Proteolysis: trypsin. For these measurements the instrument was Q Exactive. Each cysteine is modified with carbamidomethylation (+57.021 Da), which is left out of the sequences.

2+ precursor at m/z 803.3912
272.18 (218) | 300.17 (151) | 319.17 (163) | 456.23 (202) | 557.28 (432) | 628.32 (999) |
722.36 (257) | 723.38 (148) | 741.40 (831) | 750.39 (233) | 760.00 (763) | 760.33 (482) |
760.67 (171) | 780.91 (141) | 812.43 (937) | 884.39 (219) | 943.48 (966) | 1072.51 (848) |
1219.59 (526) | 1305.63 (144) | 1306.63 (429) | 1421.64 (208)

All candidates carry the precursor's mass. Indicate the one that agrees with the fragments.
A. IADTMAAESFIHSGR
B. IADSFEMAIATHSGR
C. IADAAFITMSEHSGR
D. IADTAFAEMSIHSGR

Candidate B, IADSFEMAIATHSGR.

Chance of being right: 99%
Fragment annotation:
319.17 → y3+
456.23 → y4+
557.28 → y5+
628.32 → y6+
741.40 → y7+
812.43 → y8+
943.48 → y9+
1072.51 → y10+
1219.59 → y11+
1306.63 → y12+
1421.64 → y13+
723.38 → y7-H2O+